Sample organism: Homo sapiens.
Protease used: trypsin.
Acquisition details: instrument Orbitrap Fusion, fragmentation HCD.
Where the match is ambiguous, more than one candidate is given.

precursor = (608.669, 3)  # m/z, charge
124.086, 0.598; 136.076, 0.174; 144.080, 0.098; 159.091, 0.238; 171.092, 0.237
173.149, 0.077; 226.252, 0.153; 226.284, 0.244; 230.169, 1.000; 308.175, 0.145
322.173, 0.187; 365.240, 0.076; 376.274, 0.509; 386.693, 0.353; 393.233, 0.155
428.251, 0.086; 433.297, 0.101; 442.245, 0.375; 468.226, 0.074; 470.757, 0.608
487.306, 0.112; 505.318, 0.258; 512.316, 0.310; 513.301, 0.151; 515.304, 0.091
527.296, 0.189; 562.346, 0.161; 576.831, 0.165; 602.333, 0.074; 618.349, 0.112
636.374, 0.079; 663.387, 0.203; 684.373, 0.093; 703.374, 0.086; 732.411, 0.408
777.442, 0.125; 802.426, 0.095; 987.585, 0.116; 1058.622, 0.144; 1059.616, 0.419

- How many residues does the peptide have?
  11 residues in total.

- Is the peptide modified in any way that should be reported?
  Yes. The peptide carries the following: a TMT 6/10/11-plex tag on the N-terminus and a TMT 6/10/11-plex tag on K11.

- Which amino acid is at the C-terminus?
  Residue: lysine (K).

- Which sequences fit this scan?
  (tmt)-EFHEYLITEGK(tmt)
Probability correct: 0.99

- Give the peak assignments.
  230.169 = whole tag, 376.274 = y(1), 386.693 = b(4)(2+), 663.387 = y(4), 322.173 = b(3)(2+), 136.076 = immonium Y, 433.297 = y(2), 468.226 = b(5)(2+)

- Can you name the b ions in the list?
  b3, b4 and b5.

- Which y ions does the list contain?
  y1, y2 and y4.